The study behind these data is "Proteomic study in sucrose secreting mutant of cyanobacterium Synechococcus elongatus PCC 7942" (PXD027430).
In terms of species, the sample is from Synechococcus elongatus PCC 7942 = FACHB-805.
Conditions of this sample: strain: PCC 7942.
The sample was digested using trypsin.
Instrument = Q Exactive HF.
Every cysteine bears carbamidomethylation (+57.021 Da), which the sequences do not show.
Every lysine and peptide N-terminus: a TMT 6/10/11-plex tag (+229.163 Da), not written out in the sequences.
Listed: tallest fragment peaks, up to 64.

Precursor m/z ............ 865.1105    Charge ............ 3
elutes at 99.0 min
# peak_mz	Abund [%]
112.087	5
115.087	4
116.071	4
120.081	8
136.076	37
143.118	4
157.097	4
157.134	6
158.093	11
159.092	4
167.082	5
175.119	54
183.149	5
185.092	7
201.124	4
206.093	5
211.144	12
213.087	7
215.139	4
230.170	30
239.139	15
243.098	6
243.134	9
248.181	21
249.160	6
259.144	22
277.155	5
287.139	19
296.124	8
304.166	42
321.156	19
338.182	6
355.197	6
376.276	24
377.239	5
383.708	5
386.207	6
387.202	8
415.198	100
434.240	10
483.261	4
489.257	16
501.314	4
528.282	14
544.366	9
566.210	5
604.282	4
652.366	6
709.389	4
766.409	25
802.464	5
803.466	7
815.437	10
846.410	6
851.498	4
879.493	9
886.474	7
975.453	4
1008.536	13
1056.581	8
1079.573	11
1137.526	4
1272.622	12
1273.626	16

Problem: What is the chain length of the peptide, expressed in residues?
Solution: Its length is 20 residues.

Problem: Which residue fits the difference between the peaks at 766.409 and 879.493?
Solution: gap=113.084; residue=leucine or isoleucine (L/I); residue mass=113.084

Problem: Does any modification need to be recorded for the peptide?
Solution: No reportable modification.

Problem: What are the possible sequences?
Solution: FFQGGLEAIEPSLELEDWQR
Assignment confidence: very strong

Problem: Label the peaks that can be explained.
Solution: {"R-NH3 immonium": 112.09, "F immonium": 120.08, "y1-NH3": 158.09, "W immonium": 159.09, "y1": 175.12, "intact tag": 230.17, "b1": 377.24, "y6-NH3(2+)": 415.20, "y3": 489.26, "y4": 604.28, "b3": 652.37, "b4": 709.39, "b5": 766.41, "y6": 846.41, "a6": 851.50, "b6": 879.49, "y7": 975.45, "b7": 1008.54, "b8": 1079.57, "y10": 1272.62, "y10+i": 1273.63}

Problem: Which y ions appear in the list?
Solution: y1, y3, y4, y6, y7 and y10.

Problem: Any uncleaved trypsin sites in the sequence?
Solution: Missed cleavages: none.

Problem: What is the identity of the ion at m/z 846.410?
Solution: At m/z 846.410: y6, corresponding to the last 6 residues (LEDWQR), charge 1+.